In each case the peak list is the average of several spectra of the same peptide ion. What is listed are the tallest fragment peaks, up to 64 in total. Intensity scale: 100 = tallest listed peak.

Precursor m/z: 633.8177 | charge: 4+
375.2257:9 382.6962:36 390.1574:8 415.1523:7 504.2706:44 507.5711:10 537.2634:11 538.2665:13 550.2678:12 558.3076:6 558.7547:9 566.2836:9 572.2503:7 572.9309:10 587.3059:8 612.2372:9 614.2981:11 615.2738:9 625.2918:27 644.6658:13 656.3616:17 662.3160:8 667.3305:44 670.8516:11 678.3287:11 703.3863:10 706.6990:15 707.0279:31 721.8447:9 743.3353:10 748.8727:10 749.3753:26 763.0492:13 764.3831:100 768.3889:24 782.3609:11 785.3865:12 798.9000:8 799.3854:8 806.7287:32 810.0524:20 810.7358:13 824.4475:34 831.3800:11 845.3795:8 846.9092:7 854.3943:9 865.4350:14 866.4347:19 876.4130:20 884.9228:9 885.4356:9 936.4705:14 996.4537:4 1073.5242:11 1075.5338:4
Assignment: NDGQWRPQQHLVHATPYESLR 0.99
PTMs: none
Chemical formula: C111H166N36O33
Monoisotopic mass: 2531.2418 Da
Share of listed intensity explained: 58%
Bonds covered: 13 of 20
Order not shown by the fragments: R6-P7, Q8-V12, S19-R21
Fragment matches:
* 375.2257 = y3
* 382.6962 = y6++
* 390.1574 = int(PYE)
* 415.1523 = b4
* 504.2706 = y4
* 537.2634 = y9++
* 615.2738 = b10-H2O++
* 644.6658 = y16+++
* 667.3305 = y5
* 703.3863 = int(PQQHLV)
* 706.6990 = y17+++
* 707.0279 = y17+++ isotope
* 721.8447 = b12-NH3++
* 749.3753 = y18+++
* 764.3831 = y6
* 768.3889 = y19+++
* 806.7287 = y20+++
* 854.3943 = b7
* 865.4350 = y7
* 876.4130 = b15-NH3++
* 884.9228 = b15++
* 885.4356 = b15++ isotope
* 936.4705 = y8
* 1073.5242 = y9

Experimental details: The material is from Zea mays. The data were collected using CID fragmentation.